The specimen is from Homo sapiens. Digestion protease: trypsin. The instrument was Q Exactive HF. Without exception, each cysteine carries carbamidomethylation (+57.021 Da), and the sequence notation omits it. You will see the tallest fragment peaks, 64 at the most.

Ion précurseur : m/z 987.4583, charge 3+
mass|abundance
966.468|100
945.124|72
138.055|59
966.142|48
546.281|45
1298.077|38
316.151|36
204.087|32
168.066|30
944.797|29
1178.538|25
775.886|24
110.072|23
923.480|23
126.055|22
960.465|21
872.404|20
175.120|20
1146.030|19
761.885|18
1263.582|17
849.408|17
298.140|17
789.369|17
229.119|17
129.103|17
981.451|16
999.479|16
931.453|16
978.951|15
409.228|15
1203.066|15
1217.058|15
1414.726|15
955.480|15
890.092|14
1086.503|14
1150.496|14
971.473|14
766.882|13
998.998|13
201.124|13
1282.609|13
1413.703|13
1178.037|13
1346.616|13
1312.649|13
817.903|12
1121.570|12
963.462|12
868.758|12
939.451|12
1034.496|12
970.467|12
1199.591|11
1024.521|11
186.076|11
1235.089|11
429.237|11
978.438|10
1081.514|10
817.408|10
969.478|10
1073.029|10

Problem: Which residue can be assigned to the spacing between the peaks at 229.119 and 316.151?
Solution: Gap: 87.032 | Match: serine (S) | Residue mass: 87.032

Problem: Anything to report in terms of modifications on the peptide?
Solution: Yes, oxidation on M14 and oxidation on M18.

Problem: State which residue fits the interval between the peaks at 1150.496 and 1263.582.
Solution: Here the gap is 113.086, a match for leucine or isoleucine (L/I) with its residue mass of 113.084.

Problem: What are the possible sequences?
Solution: IDSLLENDRQQTHM(ox)LDVM(ox)QDHFSR (0.99)

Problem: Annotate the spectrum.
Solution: 110.072 H immonium, 175.120 y1, 201.124 a2, 229.119 b2, 298.140 b3-H2O, 316.151 b3, 429.237 b4, 546.281 y4, 766.882 b13-H2O++, 775.886 b13++, 789.369 y6, 849.408 b14++, 872.404 y7-CH4SO, 963.462 b16++, 971.473 y8-CH4SO, 981.451 p-H2O+++, 1086.503 b18++, 1150.496 y9, 1199.591 y10-CH4SO, 1263.582 y10, 1312.649 b11, 1346.616 y11-CH4SO, 1413.703 b12

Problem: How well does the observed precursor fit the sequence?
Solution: The error is -0.7 ppm, given a calculated m/z of 987.4590.